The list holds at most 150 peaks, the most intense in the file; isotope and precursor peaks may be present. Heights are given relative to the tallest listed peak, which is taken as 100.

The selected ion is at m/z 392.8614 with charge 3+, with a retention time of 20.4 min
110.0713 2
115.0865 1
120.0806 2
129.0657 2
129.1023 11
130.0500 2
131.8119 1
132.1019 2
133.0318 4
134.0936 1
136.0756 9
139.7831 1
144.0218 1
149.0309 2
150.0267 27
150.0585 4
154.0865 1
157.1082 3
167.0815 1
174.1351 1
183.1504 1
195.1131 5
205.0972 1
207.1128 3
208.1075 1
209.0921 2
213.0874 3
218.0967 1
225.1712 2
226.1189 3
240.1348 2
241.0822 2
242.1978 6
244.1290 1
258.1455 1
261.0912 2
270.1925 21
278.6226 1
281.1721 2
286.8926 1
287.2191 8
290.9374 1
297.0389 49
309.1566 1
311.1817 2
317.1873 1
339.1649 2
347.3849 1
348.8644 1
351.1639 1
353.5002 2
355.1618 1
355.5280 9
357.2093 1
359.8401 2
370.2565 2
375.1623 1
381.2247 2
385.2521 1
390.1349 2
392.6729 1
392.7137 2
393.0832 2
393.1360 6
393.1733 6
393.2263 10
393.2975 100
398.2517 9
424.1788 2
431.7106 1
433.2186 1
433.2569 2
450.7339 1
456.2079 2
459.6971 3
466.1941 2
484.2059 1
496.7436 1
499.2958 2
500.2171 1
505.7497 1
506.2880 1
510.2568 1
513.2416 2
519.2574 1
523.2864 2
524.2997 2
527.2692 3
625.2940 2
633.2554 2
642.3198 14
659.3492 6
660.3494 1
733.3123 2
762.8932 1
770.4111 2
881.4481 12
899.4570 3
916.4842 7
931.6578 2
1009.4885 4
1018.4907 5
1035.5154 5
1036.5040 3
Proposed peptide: RLQEDKEQM
Match probability: 0.99
Alternative assignments: none in contention
Modified residues: none
Mass error: +1.6 ppm
Share of listed intensity explained: 18%
Source protein: Plectin (PLEC, Q15149)
Species: Homo sapiens
Order taken from the database: R1-L2, E4-D5
Peak assignments: 150.0585 = y1 | 242.1978 = a2 | 261.0912 = y2-NH3 | 270.1925 = b2 | 370.2565 = a3 | 381.2247 = b3-NH3 | 390.1349 = y3-NH3 | 398.2517 = b3 | 505.7497 = b8-NH3^2 | 625.2940 = b5-NH3 | 633.2554 = y5-NH3 | 642.3198 = b5 | 770.4111 = b6 | 881.4481 = b7-H2O | 899.4570 = b7

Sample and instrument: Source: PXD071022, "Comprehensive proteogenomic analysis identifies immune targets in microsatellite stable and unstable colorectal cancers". The sample was sourced from Homo sapiens. Experimental condition: material: primary tumor tissue (colon); clinical group: mucinous adenocarcinoma; extract: HLA class I peptides (W6/32 immunoprecipitation). Digestion protocol: none (no protease). The data come from Orbitrap Ascend.